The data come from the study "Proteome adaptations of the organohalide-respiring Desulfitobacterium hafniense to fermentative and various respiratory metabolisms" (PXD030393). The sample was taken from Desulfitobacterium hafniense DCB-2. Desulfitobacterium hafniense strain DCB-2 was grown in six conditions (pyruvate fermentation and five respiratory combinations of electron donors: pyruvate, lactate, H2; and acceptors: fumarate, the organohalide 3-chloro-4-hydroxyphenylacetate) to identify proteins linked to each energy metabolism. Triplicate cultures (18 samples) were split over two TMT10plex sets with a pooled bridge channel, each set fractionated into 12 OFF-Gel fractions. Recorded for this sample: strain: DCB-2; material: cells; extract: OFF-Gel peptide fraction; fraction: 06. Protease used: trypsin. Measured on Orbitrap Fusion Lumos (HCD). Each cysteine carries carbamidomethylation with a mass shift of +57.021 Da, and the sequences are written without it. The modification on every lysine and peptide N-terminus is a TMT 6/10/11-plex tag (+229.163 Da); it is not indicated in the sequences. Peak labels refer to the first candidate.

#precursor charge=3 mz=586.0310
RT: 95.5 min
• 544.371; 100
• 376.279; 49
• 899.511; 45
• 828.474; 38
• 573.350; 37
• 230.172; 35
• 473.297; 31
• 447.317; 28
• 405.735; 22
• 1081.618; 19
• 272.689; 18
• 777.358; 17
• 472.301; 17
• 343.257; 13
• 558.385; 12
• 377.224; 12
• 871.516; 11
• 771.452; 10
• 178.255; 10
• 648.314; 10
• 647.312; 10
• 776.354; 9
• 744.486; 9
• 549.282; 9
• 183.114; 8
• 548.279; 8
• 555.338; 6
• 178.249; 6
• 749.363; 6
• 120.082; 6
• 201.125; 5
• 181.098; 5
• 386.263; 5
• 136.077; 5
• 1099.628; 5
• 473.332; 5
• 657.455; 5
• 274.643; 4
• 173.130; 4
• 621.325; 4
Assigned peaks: y_1 +K 376.279, y_2 +A 447.317, y_3 +P 544.371, y_3 2+ 272.689, y_4 +L 657.455, y_5 +S 744.486, b_1 +I 343.257, b_2 +E 472.301, b_3 +T 573.350, b_5 +PT 771.452, b_6 +G 828.474, b_7 +A 899.511, b_9 +IS 1099.628, b_3-H2O 555.338, b_9-H2O 1081.618, a_7 871.516, internal IS-CO 173.130, internal IS-H2O 183.114, internal IS 201.125, tag ion 230.172
Sequence: IETPTGAISLPAK - 0.99
Modified residues: only the fixed ones
Molecular formula: C74[13C]8H140N16[15N]2O23
Precursor error: +9.3 ppm
Share of listed intensity explained: 70%
Bonds covered: 11 of 12
Protein match: Molybdopterin oxidoreductase (Dhaf_3153, B8G1C3)
Residues: 620-632
Observed mass: 1755.071 Da
Order taken from the database: P4-T5